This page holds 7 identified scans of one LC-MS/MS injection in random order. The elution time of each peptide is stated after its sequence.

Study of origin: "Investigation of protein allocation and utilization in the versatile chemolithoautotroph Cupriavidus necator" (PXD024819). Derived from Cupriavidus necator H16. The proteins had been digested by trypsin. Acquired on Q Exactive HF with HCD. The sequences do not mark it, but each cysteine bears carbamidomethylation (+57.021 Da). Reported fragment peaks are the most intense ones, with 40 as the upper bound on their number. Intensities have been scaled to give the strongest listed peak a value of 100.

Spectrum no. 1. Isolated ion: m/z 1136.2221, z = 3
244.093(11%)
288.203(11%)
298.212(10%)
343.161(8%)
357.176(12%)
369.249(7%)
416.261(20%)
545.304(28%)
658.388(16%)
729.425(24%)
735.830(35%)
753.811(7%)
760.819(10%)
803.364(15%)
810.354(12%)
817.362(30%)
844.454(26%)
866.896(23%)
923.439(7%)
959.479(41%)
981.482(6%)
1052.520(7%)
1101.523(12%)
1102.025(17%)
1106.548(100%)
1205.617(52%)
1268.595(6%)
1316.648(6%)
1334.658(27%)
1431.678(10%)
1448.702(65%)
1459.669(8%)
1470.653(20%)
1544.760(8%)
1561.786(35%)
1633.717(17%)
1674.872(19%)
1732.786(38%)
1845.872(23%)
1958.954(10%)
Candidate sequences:
1. LLAAGSEMAHASESDYVIINEVFDDALEQLR (confidence 99%)
Ion assignments: 288.203: y2 | 416.261: y3 | 545.304: y4 | 658.388: y5 | 729.425: y6 | 844.454: y7 | 959.479: y8 | 1106.548: y9 | 1205.617: y10 | 1334.658: y11 | 1448.702: y12 | 1561.786: y13 | 1674.872: y14 | 298.212: b3 | 369.249: b4 | 981.482: b10 | 1052.520: b11 | 1268.595: b13 | 1470.653: b15 | 735.830: b15^2+ | 1633.717: b16 | 817.362: b16^2+ | 1732.786: b17 | 866.896: b17^2+ | 1845.872: b18 | 923.439: b18^2+ | 1958.954: b19 | 1101.523: b21^2+ | 1431.678: b27^2+ | 1316.648: y11-18 | 1544.760: y13-17 | 244.093: int NE | 343.161: int NEV | 357.176: int INE | 1102.025: b21^2+ isotope
RT: 75.1 min

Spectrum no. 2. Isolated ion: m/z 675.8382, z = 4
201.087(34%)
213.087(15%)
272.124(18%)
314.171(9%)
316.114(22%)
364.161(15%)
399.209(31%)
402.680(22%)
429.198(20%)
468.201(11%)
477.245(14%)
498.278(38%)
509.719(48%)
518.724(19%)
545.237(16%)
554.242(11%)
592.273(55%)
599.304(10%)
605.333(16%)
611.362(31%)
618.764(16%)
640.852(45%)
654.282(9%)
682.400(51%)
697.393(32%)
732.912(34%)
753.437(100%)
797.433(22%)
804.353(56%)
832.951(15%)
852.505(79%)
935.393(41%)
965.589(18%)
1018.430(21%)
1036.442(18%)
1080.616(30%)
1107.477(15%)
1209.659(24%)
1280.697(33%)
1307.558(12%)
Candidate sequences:
1. PEHIDPDMTAEAIAEDIVAAIVSHR (confidence 99%)
Ion assignments: 399.209: y3 | 498.278: y4 | 611.362: y5 | 682.400: y6 | 753.437: y7 | 852.505: y8 | 965.589: y9 | 1080.616: y10 | 1209.659: y11 | 605.333: y11^2+ | 1280.697: y12 | 640.852: y12^2+ | 697.393: y13^2+ | 732.912: y14^2+ | 797.433: y15^2+ | 832.951: y16^2+ | 364.161: b3 | 477.245: b4 | 592.273: b5 | 804.353: b7 | 402.680: b7^2+ | 935.393: b8 | 468.201: b8^2+ | 1036.442: b9 | 518.724: b9^2+ | 1107.477: b10 | 554.242: b10^2+ | 618.764: b11^2+ | 1307.558: b12 | 654.282: b12^2+ | 1018.430: b9-18 | 509.719: b9-18^2+ | 545.237: b10-18^2+ | 201.087: int AE | 213.087: int DP | 272.124: int AEA | 314.171: int EAI | 316.114: int AED | 429.198: int IAED
RT: 75.7 min

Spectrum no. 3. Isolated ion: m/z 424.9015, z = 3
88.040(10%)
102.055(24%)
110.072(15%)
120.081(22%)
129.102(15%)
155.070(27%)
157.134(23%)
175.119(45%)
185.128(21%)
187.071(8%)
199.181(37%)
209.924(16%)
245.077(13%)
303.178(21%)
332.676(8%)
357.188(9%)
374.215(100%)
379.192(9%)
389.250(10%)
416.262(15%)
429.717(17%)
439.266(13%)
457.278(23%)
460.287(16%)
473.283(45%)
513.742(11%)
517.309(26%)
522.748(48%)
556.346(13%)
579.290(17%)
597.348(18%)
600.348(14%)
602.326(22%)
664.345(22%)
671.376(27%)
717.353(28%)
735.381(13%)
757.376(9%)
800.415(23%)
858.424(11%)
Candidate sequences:
1. KAGLSVDEVAQR (confidence 99%)
Ion assignments: 175.119: y1 | 303.178: y2 | 374.215: y3 | 473.283: y4 | 602.326: y5 | 717.353: y6 | 457.278: b5 | 556.346: b6 | 671.376: b7 | 800.415: b8 | 357.188: y3-17 | 120.081: b3-18^2+ | 439.266: b5-18 | 245.077: int DE | 88.040: Imm-D | 102.055: Imm-E
Probably co-isolated: ILGETCHATLR [z=3] - 389.250: y3 | 460.287: y4 | 597.348: y5 | 757.376: y6 | 858.424: y7
RT: 23.8 min

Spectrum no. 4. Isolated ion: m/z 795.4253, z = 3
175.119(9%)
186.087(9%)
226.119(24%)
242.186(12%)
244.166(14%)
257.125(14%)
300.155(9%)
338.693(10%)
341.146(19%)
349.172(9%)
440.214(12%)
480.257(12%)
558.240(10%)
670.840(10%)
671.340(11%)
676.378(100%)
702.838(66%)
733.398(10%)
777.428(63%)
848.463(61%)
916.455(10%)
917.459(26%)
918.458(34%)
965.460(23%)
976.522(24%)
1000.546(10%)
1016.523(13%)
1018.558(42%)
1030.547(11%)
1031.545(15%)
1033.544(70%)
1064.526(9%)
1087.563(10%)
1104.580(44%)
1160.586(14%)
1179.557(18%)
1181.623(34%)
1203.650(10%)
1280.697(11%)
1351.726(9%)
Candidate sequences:
1. LKPQTTYSVYVAGQATPVASFR (confidence 99%)
Ion assignments: 175.119: y1 | 480.257: y4 | 676.378: y6 | 338.693: y6^2+ | 777.428: y7 | 848.463: y8 | 976.522: y9 | 1033.544: y10 | 1104.580: y11 | 1203.650: y12 | 733.398: y14^2+ | 242.186: b2 | 1018.558: b9 | 1181.623: b10 | 1280.697: b11 | 1351.726: b12 | 1016.523: y10-17 | 1087.563: y11-17 | 1000.546: b9-18 | 186.087: int GQ | 226.119: int PQ | 257.125: int AGQ
RT: 41.7 min

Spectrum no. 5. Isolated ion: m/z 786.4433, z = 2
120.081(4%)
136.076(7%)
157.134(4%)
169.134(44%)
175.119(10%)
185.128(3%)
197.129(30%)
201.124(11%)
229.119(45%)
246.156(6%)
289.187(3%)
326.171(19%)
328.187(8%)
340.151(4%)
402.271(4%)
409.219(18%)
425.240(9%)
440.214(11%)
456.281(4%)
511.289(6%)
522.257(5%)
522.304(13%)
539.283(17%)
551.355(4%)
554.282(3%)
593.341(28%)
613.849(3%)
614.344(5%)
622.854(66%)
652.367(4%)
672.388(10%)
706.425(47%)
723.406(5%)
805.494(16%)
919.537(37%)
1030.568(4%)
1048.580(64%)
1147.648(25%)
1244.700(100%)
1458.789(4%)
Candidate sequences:
1. IDVPVENVLAIYAR (confidence 99%)
Ion assignments: 175.119: y1 | 246.156: y2 | 409.219: y3 | 522.304: y4 | 593.341: y5 | 706.425: y6 | 805.494: y7 | 919.537: y8 | 1048.580: y9 | 1147.648: y10 | 1244.700: y11 | 622.854: y11^2+ | 672.388: y12^2+ | 1458.789: y13 | 229.119: b2 | 328.187: b3 | 425.240: b4 | 1030.568: y9-18 | 613.849: y11-18^2+ | 614.344: y11-17^2+ | 201.124: a2 | 157.134: int LA-28 | 169.134: int VP-28 | 185.128: int LA | 197.129: int VP | 326.171: int PVE | 440.214: int PVEN | 539.283: int PVENV | 652.367: int PVENVL | 136.076: Imm-Y
RT: 61.2 min

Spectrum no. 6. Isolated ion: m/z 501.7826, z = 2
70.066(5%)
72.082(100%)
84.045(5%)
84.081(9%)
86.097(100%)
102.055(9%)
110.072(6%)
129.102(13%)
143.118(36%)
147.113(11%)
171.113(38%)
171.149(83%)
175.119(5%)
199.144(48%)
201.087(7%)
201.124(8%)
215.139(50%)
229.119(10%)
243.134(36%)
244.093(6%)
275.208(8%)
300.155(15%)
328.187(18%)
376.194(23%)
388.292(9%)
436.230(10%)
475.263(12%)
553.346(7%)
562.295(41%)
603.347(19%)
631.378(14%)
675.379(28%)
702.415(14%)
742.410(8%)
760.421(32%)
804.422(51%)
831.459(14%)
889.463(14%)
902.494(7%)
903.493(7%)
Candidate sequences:
1. VVELSVGGSR (confidence 99%)
Ion assignments: 175.119: y1 | 376.194: y4 | 475.263: y5 | 562.295: y6 | 675.379: y7 | 804.422: y8 | 903.493: y9 | 199.144: b2 | 328.187: b3 | 171.149: a2 | 201.124: int LS | 215.139: int EL-28 | 229.119: int VE | 243.134: int EL | 72.082: Imm-V | 84.045: Imm-E-18 | 86.097: Imm-L/I | 102.055: Imm-E
RT: 29.8 min

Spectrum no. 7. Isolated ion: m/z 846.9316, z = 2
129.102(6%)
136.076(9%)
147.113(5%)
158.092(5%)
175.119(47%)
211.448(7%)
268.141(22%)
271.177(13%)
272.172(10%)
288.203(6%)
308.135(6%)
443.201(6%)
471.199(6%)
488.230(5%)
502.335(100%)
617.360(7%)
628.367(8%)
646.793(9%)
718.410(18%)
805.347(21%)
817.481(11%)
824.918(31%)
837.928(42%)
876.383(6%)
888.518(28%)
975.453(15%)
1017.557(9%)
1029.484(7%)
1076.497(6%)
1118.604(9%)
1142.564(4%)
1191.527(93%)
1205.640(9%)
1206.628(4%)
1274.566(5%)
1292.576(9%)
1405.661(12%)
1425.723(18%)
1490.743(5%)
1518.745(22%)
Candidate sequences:
1. (-17.03)-QRGYSTEAVTDTILR (confidence 99%)
Ion assignments: 175.119: y1 | 288.203: y2 | 502.335: y4 | 617.360: y5 | 718.410: y6 | 817.481: y7 | 888.518: y8 | 1017.557: y9 | 1118.604: y10 | 1205.640: y11 | 1425.723: y13 | 268.141: b2 | 488.230: b4 | 805.347: b7 | 876.383: b8 | 975.453: b9 | 1076.497: b10 | 1191.527: b11 | 1292.576: b12 | 646.793: b12^2+ | 1405.661: b13 | 1518.745: b14 | 158.092: y1-17 | 271.177: y2-17 | 308.135: b3-17 | 471.199: b4-17 | 1274.566: b12-18 | 1490.743: a14 | 837.928: parent-18^2+ | 136.076: Imm-Y
RT: 43.8 min